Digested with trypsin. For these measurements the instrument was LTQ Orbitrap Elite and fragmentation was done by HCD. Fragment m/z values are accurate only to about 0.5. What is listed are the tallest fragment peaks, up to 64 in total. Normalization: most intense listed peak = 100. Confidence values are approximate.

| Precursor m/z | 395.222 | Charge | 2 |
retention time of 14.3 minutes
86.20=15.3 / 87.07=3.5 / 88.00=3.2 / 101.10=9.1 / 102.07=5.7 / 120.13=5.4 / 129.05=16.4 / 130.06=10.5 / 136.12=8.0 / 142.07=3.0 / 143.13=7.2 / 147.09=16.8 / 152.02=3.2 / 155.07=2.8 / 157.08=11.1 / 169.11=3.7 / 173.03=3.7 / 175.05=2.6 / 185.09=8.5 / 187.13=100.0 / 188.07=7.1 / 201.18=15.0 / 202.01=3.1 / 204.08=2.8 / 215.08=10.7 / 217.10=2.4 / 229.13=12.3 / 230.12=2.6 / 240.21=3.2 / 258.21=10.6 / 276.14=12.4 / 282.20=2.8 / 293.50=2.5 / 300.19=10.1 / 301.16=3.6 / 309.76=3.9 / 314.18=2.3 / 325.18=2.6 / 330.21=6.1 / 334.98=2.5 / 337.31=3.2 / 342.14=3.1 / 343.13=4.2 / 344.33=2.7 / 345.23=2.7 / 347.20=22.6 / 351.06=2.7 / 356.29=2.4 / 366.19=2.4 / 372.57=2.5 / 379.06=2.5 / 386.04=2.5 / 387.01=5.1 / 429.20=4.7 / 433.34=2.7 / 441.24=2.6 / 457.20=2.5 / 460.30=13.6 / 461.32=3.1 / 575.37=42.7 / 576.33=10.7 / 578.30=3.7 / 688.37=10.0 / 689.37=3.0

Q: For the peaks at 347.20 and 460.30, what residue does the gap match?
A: Difference 113.10, in line with leucine or isoleucine (L/I) (residue mass 113.08).

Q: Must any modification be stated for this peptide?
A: None.

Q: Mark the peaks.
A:
147.09  y1 +K
276.14  y2 +E
347.20  y3 +A
460.30  y4 +I
575.37  y5 +D
688.37  y6 +L
215.08  b2 +TL
129.05  y1-H2O
258.21  y2-H2O
187.13  a2
86.20  Imm-L/I
461.32  y4 M+1
576.33  y5 M+1
689.37  y6 M+1

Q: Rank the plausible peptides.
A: TLDIAEK
Probability: 98%

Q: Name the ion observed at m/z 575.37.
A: At m/z 575.37: y5, corresponding to the last 5 residues (DIAEK), charge 1+.

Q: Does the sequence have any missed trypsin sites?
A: It has none.

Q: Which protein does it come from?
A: Transcriptional regulator, AbrB family (Ccel_0164, B8I4J8, Ruminiclostridium cellulolyticum), residues 25 to 31.

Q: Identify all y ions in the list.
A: y1, y2, y3, y4, y5 and y6.